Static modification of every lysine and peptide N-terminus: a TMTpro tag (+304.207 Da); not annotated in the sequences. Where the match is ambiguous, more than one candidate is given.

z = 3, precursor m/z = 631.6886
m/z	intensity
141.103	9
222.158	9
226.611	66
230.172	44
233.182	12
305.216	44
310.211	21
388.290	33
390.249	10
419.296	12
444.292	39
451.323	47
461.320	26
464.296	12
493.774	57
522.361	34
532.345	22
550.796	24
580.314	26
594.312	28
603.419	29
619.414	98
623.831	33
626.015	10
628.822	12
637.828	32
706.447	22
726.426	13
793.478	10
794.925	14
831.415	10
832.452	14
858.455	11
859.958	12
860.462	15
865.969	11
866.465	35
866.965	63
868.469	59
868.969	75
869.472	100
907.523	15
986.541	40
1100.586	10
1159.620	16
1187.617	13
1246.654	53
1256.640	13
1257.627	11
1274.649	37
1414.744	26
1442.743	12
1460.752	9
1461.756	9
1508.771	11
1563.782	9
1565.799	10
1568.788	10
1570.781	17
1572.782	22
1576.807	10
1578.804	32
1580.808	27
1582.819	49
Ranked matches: {"RPGQQDNSSPAK": "99%"}
Bonds covered: 7 of 11
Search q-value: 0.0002
Protein's organism: Mus musculus
Measured neutral mass: 1892.044 Da
Peaks accounted for:
619.414	y3
493.774	b6++
1246.654	a9
451.323	y1
305.216	tag ion
986.541	b6
1274.649	b9
522.361	y2
637.828	b9++
594.312	b8++
1414.744	y11-H2O
461.320	b1
550.796	b7++
706.447	y4
310.211	y3++
1159.620	a8
907.523	y6
1187.617	b8
1256.640	b9-H2O
726.426	b4-NH3
1442.743	b11
628.822	b9-H2O++
1257.627	b9-NH3
1100.586	b7
793.478	y5
626.015	parent-NH3+++

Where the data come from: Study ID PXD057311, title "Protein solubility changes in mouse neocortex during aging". The specimen is from Mus musculus. Digestion was done with trypsin. Fragment spectra were generated by HCD and measured on Orbitrap Exploris 480.